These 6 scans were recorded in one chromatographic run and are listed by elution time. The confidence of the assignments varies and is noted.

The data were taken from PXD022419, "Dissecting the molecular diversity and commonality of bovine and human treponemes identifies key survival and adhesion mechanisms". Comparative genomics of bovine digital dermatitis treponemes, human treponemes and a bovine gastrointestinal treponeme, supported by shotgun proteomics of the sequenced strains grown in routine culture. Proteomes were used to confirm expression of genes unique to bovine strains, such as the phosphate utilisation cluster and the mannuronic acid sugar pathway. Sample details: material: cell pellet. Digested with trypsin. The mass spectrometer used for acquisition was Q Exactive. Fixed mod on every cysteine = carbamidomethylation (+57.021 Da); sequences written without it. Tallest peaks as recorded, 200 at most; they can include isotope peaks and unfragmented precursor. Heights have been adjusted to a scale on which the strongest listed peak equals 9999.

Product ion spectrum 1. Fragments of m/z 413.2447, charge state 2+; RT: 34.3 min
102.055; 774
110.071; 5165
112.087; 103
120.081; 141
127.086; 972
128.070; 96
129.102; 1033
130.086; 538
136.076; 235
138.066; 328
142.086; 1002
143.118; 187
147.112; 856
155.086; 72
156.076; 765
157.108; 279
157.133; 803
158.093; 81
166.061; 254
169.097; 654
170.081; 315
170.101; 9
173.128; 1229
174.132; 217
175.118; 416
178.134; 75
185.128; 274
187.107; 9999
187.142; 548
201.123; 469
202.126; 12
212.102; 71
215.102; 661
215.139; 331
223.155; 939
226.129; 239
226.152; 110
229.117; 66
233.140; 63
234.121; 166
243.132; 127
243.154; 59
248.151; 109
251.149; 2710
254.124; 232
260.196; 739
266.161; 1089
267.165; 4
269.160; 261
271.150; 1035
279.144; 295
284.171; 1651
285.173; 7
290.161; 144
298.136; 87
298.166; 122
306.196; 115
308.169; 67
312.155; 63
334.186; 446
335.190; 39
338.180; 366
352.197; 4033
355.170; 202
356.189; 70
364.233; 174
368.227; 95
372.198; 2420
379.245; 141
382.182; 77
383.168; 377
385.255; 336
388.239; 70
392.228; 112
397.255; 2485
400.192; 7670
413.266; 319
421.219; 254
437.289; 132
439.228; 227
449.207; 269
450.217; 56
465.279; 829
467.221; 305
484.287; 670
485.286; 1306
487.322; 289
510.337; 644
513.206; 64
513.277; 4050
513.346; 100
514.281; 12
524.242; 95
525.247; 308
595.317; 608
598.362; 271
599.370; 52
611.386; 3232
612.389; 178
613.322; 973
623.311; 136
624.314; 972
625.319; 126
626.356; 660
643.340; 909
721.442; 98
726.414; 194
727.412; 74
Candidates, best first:
#1 VDTLIHK - leaning
#2 DVTIHLK - doubtful
More than one peptide fits the precursor and some of the fragments.
Identified fragments (best match): 187.107 [a2+] | 110.071 [imm H] | 611.386 [y5+] | 397.255 [y3+] | 284.171 [y2+] | 266.161 [y2-H2O+] | 129.102 [y1-H2O+] | 147.112 [y1+] | 465.279 [internal TLIH] | 215.102 [b2+] | 510.337 [y4+] | 130.086 [y1-NH3+] | 726.414 [y6+] | 612.389 [y5+ 13C] | 364.233 [internal LIH] | 379.245 [y3-H2O+] | 306.196 [y5++] | 298.136 [b3-H2O+] | 727.412 [y6+ 13C] | 285.173 [y2+ 13C] | 267.165 [y2-H2O+ 13C]

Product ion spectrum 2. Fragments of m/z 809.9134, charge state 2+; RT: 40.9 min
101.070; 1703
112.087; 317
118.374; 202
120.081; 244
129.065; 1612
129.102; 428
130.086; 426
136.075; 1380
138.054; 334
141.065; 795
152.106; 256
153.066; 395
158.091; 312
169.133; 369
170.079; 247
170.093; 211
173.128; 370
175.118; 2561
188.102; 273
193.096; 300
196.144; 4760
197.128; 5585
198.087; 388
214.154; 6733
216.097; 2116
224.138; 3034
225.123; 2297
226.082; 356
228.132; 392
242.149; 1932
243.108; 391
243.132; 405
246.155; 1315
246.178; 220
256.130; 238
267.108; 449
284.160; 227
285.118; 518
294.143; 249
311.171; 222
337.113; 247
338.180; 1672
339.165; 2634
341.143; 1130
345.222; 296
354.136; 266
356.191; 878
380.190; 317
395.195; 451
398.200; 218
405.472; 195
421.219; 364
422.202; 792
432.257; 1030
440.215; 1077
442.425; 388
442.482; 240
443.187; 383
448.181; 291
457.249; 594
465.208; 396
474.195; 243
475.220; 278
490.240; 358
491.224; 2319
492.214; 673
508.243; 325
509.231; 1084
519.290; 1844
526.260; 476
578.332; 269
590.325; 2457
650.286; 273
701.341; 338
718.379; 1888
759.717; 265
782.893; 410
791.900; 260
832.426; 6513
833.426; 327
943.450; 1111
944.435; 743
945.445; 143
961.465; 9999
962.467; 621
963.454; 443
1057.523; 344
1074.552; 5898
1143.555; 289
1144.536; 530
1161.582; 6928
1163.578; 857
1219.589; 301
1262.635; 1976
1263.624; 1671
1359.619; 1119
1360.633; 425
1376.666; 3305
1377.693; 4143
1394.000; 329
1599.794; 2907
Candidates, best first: none found
A peptide near this m/z would explain some peaks: QLNTSIENQASSVAR/2 at m/z 809.41, with 175.118 [y1+] | 242.149 [b2+] | 246.155 [y2+] | 345.222 [y3+] | 356.191 [b3+] | 432.257 [y4+] | 519.290 [y5+] | 590.325 [y6+] | 718.379 [y7+] | 832.426 [y8+] | 961.465 [y9+] | 1074.552 [y10+] | 1161.582 [y11+] | 1262.635 [y12+]

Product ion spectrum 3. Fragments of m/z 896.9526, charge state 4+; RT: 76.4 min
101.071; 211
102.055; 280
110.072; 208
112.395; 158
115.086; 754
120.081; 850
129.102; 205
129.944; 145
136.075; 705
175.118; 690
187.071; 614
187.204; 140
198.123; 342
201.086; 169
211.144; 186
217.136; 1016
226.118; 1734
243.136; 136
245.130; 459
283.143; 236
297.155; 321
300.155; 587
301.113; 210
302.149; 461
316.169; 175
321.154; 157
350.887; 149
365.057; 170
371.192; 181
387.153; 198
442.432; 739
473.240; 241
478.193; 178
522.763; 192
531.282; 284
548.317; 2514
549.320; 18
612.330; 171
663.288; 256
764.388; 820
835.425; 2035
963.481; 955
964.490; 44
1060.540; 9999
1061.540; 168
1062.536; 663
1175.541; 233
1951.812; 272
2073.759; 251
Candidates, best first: unassigned

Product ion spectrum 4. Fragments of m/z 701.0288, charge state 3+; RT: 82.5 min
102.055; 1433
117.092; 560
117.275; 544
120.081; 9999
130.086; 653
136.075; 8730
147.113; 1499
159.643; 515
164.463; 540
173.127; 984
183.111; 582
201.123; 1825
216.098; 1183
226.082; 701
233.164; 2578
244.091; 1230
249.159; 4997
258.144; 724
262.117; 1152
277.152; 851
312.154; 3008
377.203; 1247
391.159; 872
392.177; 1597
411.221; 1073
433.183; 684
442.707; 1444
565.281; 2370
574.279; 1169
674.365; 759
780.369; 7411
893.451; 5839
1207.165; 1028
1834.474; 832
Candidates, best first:
#1 YIDLTVFNELISQSTTEK - fairly confident
Molecular formula: C94H149N21O33 | Theoretical neutral mass: 2100.0627 Da
Identified fragments: 120.081 [imm F] | 136.075 [imm Y] | 780.369 [y7+] | 893.451 [y8+] | 249.159 [a2+] | 565.281 [y5+] | 201.123 [internal TV] | 392.177 [b3+] | 147.113 [y1+] | 102.055 [imm E] | 377.203 [y3+] | 244.091 [internal NE] | 216.098 [internal SQ] | 262.117 [internal FN] | 173.127 [internal TV-CO] | 391.159 [internal FNE] | 277.152 [b2+] | 258.144 [y2-H2O+] | 226.082 [internal NE-H2O] | 130.086 [y1-NH3+] | 183.111 [internal TV-H2O]

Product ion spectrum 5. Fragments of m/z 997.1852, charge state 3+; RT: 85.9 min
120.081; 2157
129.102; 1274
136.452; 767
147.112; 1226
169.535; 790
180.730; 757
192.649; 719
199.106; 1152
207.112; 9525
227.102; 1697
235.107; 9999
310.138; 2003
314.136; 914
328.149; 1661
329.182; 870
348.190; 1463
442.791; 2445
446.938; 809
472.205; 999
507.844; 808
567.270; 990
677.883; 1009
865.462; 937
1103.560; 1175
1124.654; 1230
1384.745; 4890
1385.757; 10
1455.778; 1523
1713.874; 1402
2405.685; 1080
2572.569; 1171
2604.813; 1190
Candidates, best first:
#1 SFISSVESPETISGIAPALHTFLEESLK - fairly confident
Molecular formula: C135H213N31O45 | Theoretical neutral mass: 2988.5332 Da
Identified fragments: 235.107 [b2+] | 207.112 [a2+] | 1384.745 [y12+] | 120.081 [imm F] | 310.138 [internal PET-H2O] | 227.102 [internal PE] | 328.149 [internal PET] | 1455.778 [y13+] | 348.190 [b3+] | 129.102 [y1-H2O+] | 147.112 [y1+] | 1103.560 [y9+] | 199.106 [internal PE-CO] | 865.462 [y7+] | 314.136 [internal ESP] | 329.182 [internal SGIA] | 1385.757 [y12+ 13C]

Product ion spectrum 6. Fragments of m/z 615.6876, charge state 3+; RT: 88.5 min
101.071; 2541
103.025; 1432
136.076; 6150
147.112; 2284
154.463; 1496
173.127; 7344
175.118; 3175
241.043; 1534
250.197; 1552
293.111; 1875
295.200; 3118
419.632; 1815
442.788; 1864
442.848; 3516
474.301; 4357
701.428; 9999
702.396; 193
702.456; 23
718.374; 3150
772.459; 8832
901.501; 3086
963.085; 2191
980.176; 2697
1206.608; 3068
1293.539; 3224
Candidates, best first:
#1 YELIQALIEAGAVSVIR - fairly confident
Molecular formula: C84H141N21O25 | Theoretical neutral mass: 1844.0407 Da
Identified fragments: 701.428 [y7+] | 772.459 [y8+] | 136.076 [imm Y] | 474.301 [y4+] | 175.118 [y1+] | 718.374 [b6+] | 901.501 [y9+] | 101.071 [imm Q] | 293.111 [b2+]